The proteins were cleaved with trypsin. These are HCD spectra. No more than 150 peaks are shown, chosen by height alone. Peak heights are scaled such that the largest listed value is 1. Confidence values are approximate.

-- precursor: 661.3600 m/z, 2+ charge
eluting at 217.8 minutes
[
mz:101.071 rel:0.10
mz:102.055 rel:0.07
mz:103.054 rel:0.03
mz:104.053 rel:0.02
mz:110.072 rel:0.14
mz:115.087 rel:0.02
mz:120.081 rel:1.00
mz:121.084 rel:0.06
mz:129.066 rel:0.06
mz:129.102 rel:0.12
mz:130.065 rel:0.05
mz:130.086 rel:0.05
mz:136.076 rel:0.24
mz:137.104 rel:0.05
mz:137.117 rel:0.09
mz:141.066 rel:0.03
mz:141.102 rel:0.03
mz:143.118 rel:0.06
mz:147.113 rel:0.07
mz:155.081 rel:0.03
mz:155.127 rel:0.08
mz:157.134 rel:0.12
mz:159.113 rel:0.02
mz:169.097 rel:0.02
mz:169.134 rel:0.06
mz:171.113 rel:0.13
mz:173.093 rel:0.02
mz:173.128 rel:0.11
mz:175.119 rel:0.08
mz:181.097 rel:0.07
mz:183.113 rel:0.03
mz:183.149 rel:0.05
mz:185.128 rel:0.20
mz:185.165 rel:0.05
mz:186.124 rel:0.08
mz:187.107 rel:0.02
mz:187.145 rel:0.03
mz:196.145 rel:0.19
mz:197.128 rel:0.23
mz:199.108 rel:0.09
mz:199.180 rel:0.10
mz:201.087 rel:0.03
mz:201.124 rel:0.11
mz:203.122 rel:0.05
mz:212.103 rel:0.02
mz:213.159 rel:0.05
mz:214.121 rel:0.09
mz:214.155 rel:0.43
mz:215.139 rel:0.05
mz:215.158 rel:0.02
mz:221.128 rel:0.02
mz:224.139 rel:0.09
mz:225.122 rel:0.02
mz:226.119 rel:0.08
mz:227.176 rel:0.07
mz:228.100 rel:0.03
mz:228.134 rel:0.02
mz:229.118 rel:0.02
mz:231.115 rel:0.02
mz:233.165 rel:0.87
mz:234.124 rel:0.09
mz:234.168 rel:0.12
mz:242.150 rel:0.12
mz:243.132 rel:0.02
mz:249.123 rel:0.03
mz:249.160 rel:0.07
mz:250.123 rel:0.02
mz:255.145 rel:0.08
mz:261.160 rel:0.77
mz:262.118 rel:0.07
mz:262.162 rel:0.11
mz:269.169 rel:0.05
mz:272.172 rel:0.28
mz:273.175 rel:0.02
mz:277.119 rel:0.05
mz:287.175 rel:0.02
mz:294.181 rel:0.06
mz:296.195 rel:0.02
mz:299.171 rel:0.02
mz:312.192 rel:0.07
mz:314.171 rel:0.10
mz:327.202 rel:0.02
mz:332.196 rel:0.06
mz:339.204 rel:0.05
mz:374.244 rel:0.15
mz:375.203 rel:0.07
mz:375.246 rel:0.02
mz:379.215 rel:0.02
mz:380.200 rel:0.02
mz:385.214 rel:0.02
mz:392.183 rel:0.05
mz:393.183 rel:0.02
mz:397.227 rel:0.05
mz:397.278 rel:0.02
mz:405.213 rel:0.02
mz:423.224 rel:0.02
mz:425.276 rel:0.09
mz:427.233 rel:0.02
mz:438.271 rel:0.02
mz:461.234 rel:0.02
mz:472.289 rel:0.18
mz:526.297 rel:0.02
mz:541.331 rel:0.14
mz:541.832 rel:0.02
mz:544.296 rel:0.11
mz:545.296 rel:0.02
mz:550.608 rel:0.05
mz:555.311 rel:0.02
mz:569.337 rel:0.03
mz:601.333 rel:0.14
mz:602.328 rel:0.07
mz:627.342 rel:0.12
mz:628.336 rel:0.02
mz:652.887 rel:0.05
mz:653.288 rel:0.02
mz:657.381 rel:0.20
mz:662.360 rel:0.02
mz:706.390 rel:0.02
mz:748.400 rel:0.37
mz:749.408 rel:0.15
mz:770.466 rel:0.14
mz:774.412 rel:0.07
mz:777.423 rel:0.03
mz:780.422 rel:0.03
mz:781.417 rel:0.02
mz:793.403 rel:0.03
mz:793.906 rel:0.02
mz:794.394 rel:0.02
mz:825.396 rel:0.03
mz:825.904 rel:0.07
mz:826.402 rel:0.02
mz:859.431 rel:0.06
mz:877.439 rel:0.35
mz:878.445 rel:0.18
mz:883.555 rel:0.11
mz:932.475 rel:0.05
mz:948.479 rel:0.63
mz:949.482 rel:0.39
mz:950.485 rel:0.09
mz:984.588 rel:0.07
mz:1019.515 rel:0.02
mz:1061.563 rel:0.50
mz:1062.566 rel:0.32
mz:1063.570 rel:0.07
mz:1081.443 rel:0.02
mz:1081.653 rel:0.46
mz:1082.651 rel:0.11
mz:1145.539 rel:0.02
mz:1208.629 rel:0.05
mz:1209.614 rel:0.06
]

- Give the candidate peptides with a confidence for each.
  LFLAEFQ(deam)SIPR - confident, 99%

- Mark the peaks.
  175.119 = y1, 272.172 = y2, 472.289 = y4, 601.333 = y5, 748.400 = y6, 877.439 = y7, 948.479 = y8, 1061.563 = y9, 1208.629 = y10, 261.160 = b2, 374.244 = b3, 255.145 = y2-NH3, 859.431 = y7-H2O, 233.165 = a2, 157.134 = LA-CO internal, 173.093 = AE-CO internal, 173.128 = SI-CO internal, 183.113 = SI-H2O internal, 185.128 = LA internal, 201.087 = AE internal, 201.124 = SI internal, 249.123 = EF-CO internal, 277.119 = EF internal, 314.171 = LAE internal, 332.196 = FLA internal, 102.055 = E immonium, 120.081 = F immonium, 121.084 = F immonium isotope, 234.168 = a2 isotope, 262.162 = b2 isotope, 273.175 = y2 isotope, 375.246 = b3 isotope, 749.408 = y6 isotope, 878.445 = y7 isotope, 949.482 = y8 isotope, 950.485 = y8 2nd isotope, 1062.566 = y9 isotope, 1063.570 = y9 2nd isotope